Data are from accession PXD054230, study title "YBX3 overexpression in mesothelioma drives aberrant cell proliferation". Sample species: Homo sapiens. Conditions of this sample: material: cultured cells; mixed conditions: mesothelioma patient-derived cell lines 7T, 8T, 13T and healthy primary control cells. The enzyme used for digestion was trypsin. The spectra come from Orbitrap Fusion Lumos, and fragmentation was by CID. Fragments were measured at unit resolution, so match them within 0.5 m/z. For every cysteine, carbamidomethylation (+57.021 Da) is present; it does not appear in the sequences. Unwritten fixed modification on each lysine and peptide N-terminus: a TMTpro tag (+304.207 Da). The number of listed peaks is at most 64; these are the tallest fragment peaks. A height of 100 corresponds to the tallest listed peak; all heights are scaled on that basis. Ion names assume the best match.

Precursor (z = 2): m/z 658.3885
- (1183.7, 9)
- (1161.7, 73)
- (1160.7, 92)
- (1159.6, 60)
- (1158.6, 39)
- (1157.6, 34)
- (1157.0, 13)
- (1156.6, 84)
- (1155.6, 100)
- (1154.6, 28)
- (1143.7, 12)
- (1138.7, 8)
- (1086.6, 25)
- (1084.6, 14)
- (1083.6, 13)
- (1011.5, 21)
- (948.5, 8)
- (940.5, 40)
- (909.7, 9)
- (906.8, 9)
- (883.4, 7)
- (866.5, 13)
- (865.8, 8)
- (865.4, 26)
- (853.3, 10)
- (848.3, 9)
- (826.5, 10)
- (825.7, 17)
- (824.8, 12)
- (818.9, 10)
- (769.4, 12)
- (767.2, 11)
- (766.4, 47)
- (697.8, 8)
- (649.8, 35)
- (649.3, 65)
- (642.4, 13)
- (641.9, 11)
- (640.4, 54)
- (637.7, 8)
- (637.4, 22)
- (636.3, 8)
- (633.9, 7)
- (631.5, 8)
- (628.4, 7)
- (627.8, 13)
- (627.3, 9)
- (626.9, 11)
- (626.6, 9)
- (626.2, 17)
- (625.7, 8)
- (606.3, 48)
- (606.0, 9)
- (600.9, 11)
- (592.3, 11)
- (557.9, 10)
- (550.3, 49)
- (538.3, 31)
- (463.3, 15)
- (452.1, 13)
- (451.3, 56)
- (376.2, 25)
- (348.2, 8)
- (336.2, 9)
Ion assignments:
- a1, 348.2
- b1, 376.2
- y1, 451.3
- b2, 463.3
- y2 or b3, 550.3
- b4, 637.4
- prec-H2O(2+), 649.3
- y4, 766.4
- y4 13C, 767.2
- b6, 865.4
- y6, 940.5
Putative peptide: ASSSEVK
Est. probability: 98%
Molecular formula: C44[13C]14H100N10[15N]4O19 | Theoretical neutral mass: 1314.7640 Da | Error: -1.2 ppm | Intensity explained: 24% | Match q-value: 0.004 | Protein: Protein mono-ADP-ribosyltransferase PARP4 (PARP4, Q9UKK3) | Neutral mass: 1314.762 Da | Order taken from the database: E5-V6